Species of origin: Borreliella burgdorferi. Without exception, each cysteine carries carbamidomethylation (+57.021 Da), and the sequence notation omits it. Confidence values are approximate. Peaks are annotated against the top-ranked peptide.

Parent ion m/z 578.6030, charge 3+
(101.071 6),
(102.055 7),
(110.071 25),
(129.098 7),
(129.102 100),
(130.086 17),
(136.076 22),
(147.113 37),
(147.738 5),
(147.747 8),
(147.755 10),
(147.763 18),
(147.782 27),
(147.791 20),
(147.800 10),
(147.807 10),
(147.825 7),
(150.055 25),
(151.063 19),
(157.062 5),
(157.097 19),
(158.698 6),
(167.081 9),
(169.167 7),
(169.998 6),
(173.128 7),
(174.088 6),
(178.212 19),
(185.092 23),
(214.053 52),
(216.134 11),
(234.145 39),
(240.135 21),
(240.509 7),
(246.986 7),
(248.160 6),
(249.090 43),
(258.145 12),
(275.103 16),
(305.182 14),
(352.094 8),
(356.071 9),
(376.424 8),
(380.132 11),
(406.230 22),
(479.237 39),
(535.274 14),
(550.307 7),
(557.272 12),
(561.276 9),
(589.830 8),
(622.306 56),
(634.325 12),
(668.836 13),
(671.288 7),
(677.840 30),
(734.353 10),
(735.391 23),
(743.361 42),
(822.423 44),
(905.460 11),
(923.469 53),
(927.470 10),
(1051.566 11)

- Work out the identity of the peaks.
  147.113 y1
234.145 y2
305.182 y3
406.230 y4
535.274 y5
622.306 y6
735.391 y7
822.423 y8
923.469 y9
1051.566 y10
634.325 y12++
677.840 y13++
743.361 y14++
249.090 b2
380.132 b3
129.102 y1-H2O
130.086 y1-NH3
216.134 y2-H2O
905.460 y9-H2O
668.836 y13-H2O++
734.353 y14-H2O++
185.092 b2-CH4SO
557.272 parent-CH4SO+++
240.135 EK-H2O internal
258.145 EK internal
102.055 immonium E

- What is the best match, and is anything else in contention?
  TM[Oxidation]MSSEKTSLSETASK
Certainty: 0.99